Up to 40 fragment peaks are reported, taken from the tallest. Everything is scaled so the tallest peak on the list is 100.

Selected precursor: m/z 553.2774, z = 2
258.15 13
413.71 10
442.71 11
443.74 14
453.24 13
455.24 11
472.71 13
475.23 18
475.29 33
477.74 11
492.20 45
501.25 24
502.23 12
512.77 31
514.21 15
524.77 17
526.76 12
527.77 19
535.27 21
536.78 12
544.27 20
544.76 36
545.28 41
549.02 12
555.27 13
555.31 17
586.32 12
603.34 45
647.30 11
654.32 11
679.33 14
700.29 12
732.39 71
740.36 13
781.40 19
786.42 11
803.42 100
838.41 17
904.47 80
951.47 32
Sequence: NSTAEQSIQK
Probability correct: 0.99
Also possible: none
Modified residues: none | Molecular formula: C44H76N14O19 | Monoisotopic mass: 1104.5411 Da | Precursor error: -0.8 ppm | Bond coverage: 5 of 9 | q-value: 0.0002 | Residues whose order the peaks leave open: N1-S2, S7-K10
Matched peaks:
  258.15 y2-NH3+
  443.74 y8-H2O++
  475.29 y4+
  544.27 prec-H2O++
  544.76 prec-NH3++
  586.32 y5-NH3+
  603.34 y5+
  700.29 b7-H2O+
  732.39 y6+
  803.42 y7+
  904.47 y8+

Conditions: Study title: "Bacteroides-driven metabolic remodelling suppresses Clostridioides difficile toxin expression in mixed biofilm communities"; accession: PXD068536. Sample species: Phocaeicola dorei CL02T00C15. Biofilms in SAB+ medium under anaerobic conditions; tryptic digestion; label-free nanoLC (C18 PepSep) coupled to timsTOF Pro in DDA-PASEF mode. Digested with trypsin. Source instrument: timsTOF Pro.